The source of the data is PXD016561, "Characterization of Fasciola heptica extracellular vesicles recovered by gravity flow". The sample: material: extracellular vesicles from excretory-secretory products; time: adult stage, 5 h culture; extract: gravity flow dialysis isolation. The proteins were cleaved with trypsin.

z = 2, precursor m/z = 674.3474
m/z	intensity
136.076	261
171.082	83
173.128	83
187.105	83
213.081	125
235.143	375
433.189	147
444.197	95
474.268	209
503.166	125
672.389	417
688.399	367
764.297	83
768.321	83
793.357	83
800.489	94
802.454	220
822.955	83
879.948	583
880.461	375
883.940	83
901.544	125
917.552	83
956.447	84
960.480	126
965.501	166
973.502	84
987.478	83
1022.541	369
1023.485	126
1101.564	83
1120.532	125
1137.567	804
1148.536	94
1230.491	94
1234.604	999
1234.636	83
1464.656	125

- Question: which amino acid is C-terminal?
  Arginine (R)

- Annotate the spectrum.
  474.268 y4, 688.399 y6 +TL, 802.454 y7 +N, 965.501 y8 +Y, 1022.541 y9 +G, 1137.567 y10 +D, 1234.604 y11 +P, 973.502 b9, 1120.532 y10-NH3, 136.076 Y immonium

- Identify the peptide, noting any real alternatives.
  LPDGYNTLVAER
Estimated probability: 0.99

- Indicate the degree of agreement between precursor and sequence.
  The error is -2.1 ppm relative to the theoretical m/z of 674.3488.